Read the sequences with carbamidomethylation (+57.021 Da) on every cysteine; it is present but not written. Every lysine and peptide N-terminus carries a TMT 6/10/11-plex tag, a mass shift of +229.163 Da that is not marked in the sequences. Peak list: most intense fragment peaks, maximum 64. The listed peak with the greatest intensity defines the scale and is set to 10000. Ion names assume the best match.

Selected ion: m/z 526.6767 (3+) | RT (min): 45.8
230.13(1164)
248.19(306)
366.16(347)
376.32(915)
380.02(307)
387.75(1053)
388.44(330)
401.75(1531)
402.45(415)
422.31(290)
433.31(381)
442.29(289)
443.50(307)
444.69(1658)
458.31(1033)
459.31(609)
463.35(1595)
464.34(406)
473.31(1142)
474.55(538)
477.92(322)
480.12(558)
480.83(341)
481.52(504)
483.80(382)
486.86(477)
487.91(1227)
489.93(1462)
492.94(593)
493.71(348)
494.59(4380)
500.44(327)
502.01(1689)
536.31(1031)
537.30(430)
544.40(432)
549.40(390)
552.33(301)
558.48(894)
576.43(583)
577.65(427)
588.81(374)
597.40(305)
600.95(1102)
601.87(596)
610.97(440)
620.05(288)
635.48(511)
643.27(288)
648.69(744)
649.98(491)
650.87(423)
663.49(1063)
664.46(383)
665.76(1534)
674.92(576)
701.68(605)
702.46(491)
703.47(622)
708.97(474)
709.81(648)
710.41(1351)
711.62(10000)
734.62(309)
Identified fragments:
376.32 y1
401.75 b4^2
458.31 b5^2
463.35 y2
464.34 y2 M+1
502.01 b6^2
558.48 b7^2 or y3-H2O
576.43 y3
663.49 y4
664.46 y4 M+1
Best hit: KGGTLSLSK
Confidence: 99%
Modified residues: only the fixed ones | Molecular formula: C62[13C]12H131N14[15N]3O19 | Matched intensity: 18% | Precursor neutral mass: 1577.008 Da | Residues the ladder does not order: K1-T4

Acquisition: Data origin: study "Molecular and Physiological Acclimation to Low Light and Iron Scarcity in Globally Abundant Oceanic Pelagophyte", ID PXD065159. The sample material stems from Pelagomonas calceolata. Sample conditions: strain: CCMP1756; material: cells; medium: Aquil synthetic seawater; mixed conditions: iron replete, deplete and resupply at high and low light, day and night, plus pooled reference; fraction: 10. For digestion, trypsin was used. MS2 spectra: CID, acquired on LTQ Orbitrap Velos. The fragment scans are low resolution (about ±0.5 m/z).